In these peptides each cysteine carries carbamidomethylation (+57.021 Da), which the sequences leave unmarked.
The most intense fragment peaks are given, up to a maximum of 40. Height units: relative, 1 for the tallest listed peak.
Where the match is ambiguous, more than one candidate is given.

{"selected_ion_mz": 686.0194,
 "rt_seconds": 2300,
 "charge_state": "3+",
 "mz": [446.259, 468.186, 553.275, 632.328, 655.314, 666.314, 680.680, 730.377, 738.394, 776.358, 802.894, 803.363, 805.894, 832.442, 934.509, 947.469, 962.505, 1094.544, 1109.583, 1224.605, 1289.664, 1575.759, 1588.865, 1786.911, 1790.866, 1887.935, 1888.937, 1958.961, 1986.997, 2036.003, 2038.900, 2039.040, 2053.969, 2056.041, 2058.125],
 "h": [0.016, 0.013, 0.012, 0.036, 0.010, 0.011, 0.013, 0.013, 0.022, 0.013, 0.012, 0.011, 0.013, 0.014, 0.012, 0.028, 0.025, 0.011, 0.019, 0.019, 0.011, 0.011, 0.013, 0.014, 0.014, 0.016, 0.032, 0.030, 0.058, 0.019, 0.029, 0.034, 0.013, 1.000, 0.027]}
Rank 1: GGSEHLGKPVFN[Deamidated]TVADAVEK
Confidence: high
Elemental formula: C90H142N24O31
Calculated monoisotopic mass: 2055.0273 Da
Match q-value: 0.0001
Fragment ions: 446.26 y_4; 632.33 y_6; 832.44 y_8; 947.47 y_9; 1094.54 y_10; 738.39 y_14²⁺; 1588.87 y_15; 468.19 b_5; 962.51 b_10; 1109.58 b_11; 1224.61 b_12; 805.89 b_16²⁺; 934.51 a_10; 2056.04 prec

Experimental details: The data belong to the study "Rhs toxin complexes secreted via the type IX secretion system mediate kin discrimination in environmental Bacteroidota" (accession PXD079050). The sample analysed here came from Chryseobacterium nematophagum. Recorded for this sample: material: culture supernatant (secreted proteins); time: overnight culture; extract: TCA precipitation. The digest was prepared with trypsin. Spectrometer: timsTOF HT.